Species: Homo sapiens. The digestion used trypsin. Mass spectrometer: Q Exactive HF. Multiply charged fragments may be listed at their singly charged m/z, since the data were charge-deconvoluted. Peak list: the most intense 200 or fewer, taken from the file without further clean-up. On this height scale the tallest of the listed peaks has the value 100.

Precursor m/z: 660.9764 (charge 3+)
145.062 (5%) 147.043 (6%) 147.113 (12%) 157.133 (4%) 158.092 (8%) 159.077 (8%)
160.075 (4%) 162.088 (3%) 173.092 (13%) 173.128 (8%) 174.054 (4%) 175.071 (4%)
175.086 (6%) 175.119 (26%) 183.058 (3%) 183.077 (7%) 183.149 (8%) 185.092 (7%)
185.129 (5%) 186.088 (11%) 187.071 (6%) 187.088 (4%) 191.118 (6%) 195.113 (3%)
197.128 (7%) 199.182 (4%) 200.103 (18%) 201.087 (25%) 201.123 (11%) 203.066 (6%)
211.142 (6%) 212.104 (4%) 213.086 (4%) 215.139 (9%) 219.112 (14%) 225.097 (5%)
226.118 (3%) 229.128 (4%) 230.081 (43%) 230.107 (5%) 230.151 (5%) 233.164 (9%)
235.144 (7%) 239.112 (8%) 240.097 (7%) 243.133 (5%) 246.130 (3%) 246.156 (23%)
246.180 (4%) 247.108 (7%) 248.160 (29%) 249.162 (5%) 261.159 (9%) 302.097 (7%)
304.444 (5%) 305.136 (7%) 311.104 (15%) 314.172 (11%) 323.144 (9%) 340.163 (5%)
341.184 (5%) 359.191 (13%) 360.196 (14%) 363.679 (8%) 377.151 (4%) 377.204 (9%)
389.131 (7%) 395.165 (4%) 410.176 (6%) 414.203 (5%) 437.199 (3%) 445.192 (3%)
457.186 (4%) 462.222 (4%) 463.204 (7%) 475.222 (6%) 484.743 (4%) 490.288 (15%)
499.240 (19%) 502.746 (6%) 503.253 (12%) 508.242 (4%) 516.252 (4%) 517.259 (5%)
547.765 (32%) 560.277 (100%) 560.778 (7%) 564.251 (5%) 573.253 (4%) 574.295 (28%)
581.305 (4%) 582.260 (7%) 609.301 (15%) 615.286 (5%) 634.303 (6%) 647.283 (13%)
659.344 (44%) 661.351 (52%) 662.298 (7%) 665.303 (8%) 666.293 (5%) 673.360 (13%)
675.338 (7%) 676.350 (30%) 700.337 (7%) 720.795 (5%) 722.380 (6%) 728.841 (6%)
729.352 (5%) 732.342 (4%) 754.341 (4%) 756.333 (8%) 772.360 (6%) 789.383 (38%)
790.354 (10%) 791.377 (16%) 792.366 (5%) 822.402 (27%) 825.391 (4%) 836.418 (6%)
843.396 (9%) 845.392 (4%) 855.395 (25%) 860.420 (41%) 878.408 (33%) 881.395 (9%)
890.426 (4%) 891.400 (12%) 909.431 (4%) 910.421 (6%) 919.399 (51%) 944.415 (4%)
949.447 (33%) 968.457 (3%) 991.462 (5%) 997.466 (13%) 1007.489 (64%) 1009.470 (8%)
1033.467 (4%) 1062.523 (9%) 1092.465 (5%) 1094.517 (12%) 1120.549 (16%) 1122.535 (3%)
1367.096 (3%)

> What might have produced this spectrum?
YM[+15.9949]LTHQELASDGEIETK (99%)

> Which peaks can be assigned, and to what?
147.113 = y1 +K, 248.160 = y2 +T, 377.204 = y3 +E, 490.288 = y4 +I, 676.350 = y6 +GE, 791.377 = y7 +D, 878.408 = y8 +S, 949.447 = y9 +A, 475.222 = y9^2+, 1062.523 = y10 +L, 728.841 = y13^2+ +HQE, 909.431 = y16^2+ +M[+15.9949]LT, 311.104 = b2 +YM[+15.9949], 790.354 = b6, 919.399 = b7 +E, 230.151 = y2-H2O, 359.191 = y3-H2O, 247.108 = b2-CH4SO, 855.395 = b7-CH4SO, 891.400 = a7, 302.097 = int DGE, 314.172 = int ELA, 389.131 = int SDGE, 395.165 = int HQE, 249.162 = y2 iso1

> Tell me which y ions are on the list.
y1, y2, y3, y4, y6, y7, y8, y9, y10, y13 and y16.

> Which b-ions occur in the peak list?
b2, b6 and b7.

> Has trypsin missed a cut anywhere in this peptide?
Missed sites: 0.